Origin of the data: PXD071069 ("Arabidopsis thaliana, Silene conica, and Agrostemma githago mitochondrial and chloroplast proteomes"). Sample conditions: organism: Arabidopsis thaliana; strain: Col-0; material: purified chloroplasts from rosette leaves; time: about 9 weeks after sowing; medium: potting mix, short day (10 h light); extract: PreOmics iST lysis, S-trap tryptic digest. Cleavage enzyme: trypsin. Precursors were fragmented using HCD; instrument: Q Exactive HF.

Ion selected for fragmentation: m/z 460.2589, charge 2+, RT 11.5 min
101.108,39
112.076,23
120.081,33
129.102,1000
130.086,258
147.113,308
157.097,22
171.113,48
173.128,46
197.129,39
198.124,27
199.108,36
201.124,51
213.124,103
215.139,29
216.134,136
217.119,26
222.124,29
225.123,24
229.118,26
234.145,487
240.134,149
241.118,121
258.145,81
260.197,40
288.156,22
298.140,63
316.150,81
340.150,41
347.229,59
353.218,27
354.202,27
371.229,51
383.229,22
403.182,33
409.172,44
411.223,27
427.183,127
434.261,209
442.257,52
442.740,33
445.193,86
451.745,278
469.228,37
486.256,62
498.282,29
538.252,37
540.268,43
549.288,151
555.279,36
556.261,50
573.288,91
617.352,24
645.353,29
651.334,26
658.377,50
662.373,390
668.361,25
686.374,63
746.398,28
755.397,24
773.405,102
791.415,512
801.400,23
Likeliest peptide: KEIDSISK (confidence 99%)
Modifications: none; Monoisotopic mass: 918.5022 Da; Error: +1.1 ppm; Intensity explained: 84%; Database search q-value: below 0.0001; Precursor neutral mass: 918.503 Da; Order not fixed by the main ion series: none
Fragment assignments:
a1	101.108
y1-H2O	129.102
y1-NH3	130.086
y1	147.113
internal SI-CO	173.128
internal SI	201.124
y2-H2O	216.134
y2-NH3	217.119
internal ID	229.118
y2	234.145
b2-H2O	240.134
b2-NH3	241.118
b2	258.145
internal SIS	288.156
internal IDS-H2O	298.140
internal IDS	316.150
y3	347.229
b3-H2O	353.218
b3-NH3	354.202
b3	371.229
internal DSIS	403.182
y4	434.261
internal EIDS	445.193
precursor-NH3++	451.745
b4-NH3	469.228
b4	486.256
y5	549.288
b5-H2O	555.279
b5-NH3	556.261
b5	573.288
a6	658.377
y6	662.373
b6-H2O	668.361
b6	686.374
b7-H2O	755.397
b7	773.405
y7	791.415